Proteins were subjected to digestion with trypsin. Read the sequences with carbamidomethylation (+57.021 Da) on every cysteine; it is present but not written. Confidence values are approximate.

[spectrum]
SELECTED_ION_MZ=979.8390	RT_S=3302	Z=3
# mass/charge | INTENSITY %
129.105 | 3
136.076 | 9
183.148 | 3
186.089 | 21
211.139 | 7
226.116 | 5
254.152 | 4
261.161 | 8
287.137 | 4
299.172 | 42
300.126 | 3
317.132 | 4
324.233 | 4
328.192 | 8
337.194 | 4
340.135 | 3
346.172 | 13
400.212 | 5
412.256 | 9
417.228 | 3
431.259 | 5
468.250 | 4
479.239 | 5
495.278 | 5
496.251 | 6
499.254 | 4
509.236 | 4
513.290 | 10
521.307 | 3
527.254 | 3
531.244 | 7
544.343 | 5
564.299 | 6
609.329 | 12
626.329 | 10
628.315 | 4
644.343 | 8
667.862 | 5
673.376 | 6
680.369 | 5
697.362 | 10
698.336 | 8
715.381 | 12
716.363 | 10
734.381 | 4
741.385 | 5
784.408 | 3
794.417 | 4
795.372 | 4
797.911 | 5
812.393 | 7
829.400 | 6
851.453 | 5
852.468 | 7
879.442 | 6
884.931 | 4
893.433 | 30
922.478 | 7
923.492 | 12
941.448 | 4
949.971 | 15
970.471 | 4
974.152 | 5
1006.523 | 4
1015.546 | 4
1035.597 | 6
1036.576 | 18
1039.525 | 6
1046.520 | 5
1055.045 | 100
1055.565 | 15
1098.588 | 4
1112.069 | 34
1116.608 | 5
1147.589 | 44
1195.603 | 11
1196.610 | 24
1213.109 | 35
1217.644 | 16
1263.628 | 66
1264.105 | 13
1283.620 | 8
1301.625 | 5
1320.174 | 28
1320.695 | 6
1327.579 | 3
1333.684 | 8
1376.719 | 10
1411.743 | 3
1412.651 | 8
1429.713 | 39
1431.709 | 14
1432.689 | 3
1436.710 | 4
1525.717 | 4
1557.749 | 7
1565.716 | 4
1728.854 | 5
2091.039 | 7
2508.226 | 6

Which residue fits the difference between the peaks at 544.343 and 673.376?
The match is glutamate (E): gap 129.033, residue mass 129.043.

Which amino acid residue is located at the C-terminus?
K (lysine).

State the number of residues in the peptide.
29 residues.

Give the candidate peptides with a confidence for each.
{"GQILTMANPIIGNGGAPDTTARDELGLNK": "99%"}

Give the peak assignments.
183.148,int. PI-CO
186.089,b2
211.139,int. PI
226.116,int. GAP
261.161,y2
299.172,b3
300.126,int. NGGA
317.132,int. MAN
328.192,y6-H2O(2+)
337.194,y6(2+)
412.256,b4
431.259,y4
495.278,b5-H2O
513.290,b5
544.343,y5
609.329,y11(2+)
626.329,b6-H2O
644.343,b6
673.376,y6
697.362,b7-H2O
698.336,b7-NH3
715.381,b7
812.393,b8-NH3
884.931,y18-NH3(2+)
893.433,y18(2+)
941.448,y19-NH3(2+)
949.971,y19(2+)
974.152,prec-NH3(3+)
1006.523,y20(2+)
1015.546,y9
1046.520,y21-NH3(2+)
1055.045,y21(2+)
1098.588,y10-H2O
1112.069,y22(2+)
1116.608,y10
1147.589,y23(2+)
1213.109,y24(2+)
1217.644,y11
1263.628,y25(2+)
1320.174,y26(2+)
1320.695,y26(2+)+i
1376.719,y27(2+)
1411.743,y13-H2O
1429.713,y13
1431.709,y28-H2O(2+)
1557.749,y15
1728.854,y17
2091.039,y21-H2O
2508.226,y25-H2O

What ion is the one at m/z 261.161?
At m/z 261.161: y2, corresponding to the last 2 residues (NK), charge 1+.

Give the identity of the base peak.
Peak at m/z 1055.045, assigned y21(2+): the last 21 residues (PIIGNGGAPDTTARDELGLNK), charge 2+.